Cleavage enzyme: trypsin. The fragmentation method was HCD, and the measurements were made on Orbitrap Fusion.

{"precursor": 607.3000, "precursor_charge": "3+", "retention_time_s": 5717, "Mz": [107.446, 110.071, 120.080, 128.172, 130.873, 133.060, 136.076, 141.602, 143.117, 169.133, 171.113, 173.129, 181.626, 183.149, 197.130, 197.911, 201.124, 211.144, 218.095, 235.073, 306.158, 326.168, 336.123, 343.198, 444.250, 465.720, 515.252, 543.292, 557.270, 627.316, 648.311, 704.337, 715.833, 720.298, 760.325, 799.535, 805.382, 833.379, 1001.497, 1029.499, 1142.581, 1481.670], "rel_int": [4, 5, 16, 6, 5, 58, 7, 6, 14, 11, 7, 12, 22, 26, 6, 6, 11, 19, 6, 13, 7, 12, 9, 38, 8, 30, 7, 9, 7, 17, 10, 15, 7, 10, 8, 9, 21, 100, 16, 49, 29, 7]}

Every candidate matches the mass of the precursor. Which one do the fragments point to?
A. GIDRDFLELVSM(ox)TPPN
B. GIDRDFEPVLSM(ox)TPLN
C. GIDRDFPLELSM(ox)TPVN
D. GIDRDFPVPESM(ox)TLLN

Option B.

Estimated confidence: 0.99
Fragment assignments:
  133.060 y1
  343.198 y3
  444.250 y4
  171.113 b2
  557.270 b5
  704.337 b6
  833.379 b7
  465.720 b8²⁺
  1029.499 b9
  515.252 b9²⁺
  1142.581 b10
  326.168 y3-NH3
  143.117 a2
  805.382 a7
  169.133 internal-PV-CO
  173.129 internal-LS-CO
  183.149 internal-PL-CO
  197.130 internal-PV
  201.124 internal-LS
  211.144 internal-PL
  235.073 internal-SM(ox)
  336.123 internal-SM(ox)T
  120.080 immonium F